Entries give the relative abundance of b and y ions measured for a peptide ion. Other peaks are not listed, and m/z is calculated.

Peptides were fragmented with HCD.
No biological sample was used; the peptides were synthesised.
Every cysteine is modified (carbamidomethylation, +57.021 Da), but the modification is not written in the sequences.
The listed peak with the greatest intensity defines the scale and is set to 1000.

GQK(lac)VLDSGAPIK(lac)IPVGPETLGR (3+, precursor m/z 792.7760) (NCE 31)
<peaks>
m/z: 175.119 Int.: 96 = y1
m/z: 186.087 Int.: 26 = b2
m/z: 232.140 Int.: 19 = y2
m/z: 336.687 Int.: 19 = y6 2+
m/z: 345.224 Int.: 13 = y3
m/z: 357.195 Int.: 2 = b6 2+
m/z: 365.198 Int.: 3 = y7 2+
m/z: 386.203 Int.: 236 = b3
m/z: 414.732 Int.: 4 = y8 2+
m/z: 446.272 Int.: 37 = y4
m/z: 463.259 Int.: 275 = y9 2+
m/z: 464.740 Int.: 6 = b9 2+
m/z: 485.272 Int.: 101 = b4
m/z: 513.267 Int.: 23 = b10 2+
m/z: 519.801 Int.: 41 = y10 2+
m/z: 575.315 Int.: 29 = y5
m/z: 598.356 Int.: 40 = b5
m/z: 669.867 Int.: 5 = b12 2+
m/z: 672.367 Int.: 90 = y6
m/z: 713.383 Int.: 54 = b6
m/z: 724.927 Int.: 43 = y13 2+
m/z: 729.389 Int.: 300 = y7
m/z: 800.415 Int.: 24 = b7
m/z: 828.457 Int.: 59 = y8
m/z: 857.436 Int.: 45 = b8
m/z: 901.507 Int.: 34 = b17 2+
m/z: 925.510 Int.: 1000 = y9
m/z: 928.473 Int.: 226 = b9
m/z: 946.528 Int.: 1 = y18 2+
m/z: 1025.526 Int.: 11 = b10
m/z: 1038.594 Int.: 136 = y10
m/z: 1138.610 Int.: 71 = b11
m/z: 1238.710 Int.: 47 = y11
m/z: 1338.726 Int.: 36 = b12
m/z: 1448.847 Int.: 5 = y13
m/z: 1451.810 Int.: 10 = b13
</peaks>

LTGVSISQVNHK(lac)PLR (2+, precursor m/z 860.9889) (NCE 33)
<peaks>
m/z: 175.119 Int.: 173 = y1
m/z: 215.139 Int.: 313 = b2
m/z: 272.160 Int.: 123 = b3
m/z: 288.203 Int.: 26 = y2
m/z: 371.229 Int.: 59 = b4
m/z: 385.256 Int.: 629 = y3
m/z: 458.261 Int.: 78 = b5
m/z: 468.275 Int.: 17 = y7 2+
m/z: 532.304 Int.: 15 = y8 2+
m/z: 575.820 Int.: 114 = y9 2+
m/z: 585.372 Int.: 255 = y4
m/z: 632.362 Int.: 66 = y10 2+
m/z: 675.878 Int.: 197 = y11 2+
m/z: 722.431 Int.: 219 = y5
m/z: 725.412 Int.: 47 = y12 2+
m/z: 753.923 Int.: 122 = y13 2+
m/z: 804.447 Int.: 103 = y14 2+
m/z: 836.474 Int.: 403 = y6
m/z: 935.542 Int.: 323 = y7
m/z: 1063.601 Int.: 264 = y8
m/z: 1136.606 Int.: 53 = b11
m/z: 1150.633 Int.: 1000 = y9
m/z: 1263.717 Int.: 247 = y10
m/z: 1336.722 Int.: 68 = b12
m/z: 1350.749 Int.: 723 = y11
m/z: 1449.817 Int.: 20 = y12
m/z: 1506.839 Int.: 145 = y13
m/z: 1607.886 Int.: 18 = y14
</peaks>

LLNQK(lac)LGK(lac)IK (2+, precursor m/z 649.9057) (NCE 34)
<peaks>
m/z: 147.113 Int.: 331 = y1
m/z: 227.175 Int.: 471 = b2
m/z: 260.197 Int.: 350 = y2
m/z: 341.218 Int.: 143 = b3
m/z: 460.313 Int.: 176 = y3
m/z: 469.277 Int.: 71 = b4
m/z: 479.800 Int.: 48 = y7 2+
m/z: 517.334 Int.: 947 = y4
m/z: 536.822 Int.: 88 = y8 2+
m/z: 630.419 Int.: 963 = y5
m/z: 669.393 Int.: 106 = b5
m/z: 830.535 Int.: 782 = y6
m/z: 958.593 Int.: 309 = y7
m/z: 1039.615 Int.: 42 = b8
m/z: 1072.636 Int.: 1000 = y8
m/z: 1185.720 Int.: 107 = y9
</peaks>

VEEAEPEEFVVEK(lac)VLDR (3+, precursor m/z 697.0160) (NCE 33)
<peaks>
m/z: 175.119 Int.: 378 = y1
m/z: 229.118 Int.: 300 = b2
m/z: 290.146 Int.: 365 = y2
m/z: 351.711 Int.: 19 = y5 2+
m/z: 358.161 Int.: 85 = b3
m/z: 403.230 Int.: 306 = y3
m/z: 416.232 Int.: 23 = y6 2+
m/z: 429.198 Int.: 98 = b4
m/z: 465.766 Int.: 65 = y7 2+
m/z: 502.298 Int.: 349 = y4
m/z: 558.241 Int.: 207 = b5
m/z: 655.293 Int.: 33 = b6
m/z: 702.414 Int.: 414 = y5
m/z: 766.404 Int.: 56 = y12 2+
m/z: 784.336 Int.: 93 = b7
m/z: 831.457 Int.: 692 = y6
m/z: 913.379 Int.: 302 = b8
m/z: 930.525 Int.: 1000 = y7
m/z: 1029.594 Int.: 221 = y8
m/z: 1060.447 Int.: 173 = b9
m/z: 1159.515 Int.: 69 = b10
m/z: 1176.662 Int.: 127 = y9
m/z: 1305.705 Int.: 73 = y10
m/z: 1387.626 Int.: 20 = b12
m/z: 1531.800 Int.: 44 = y12
</peaks>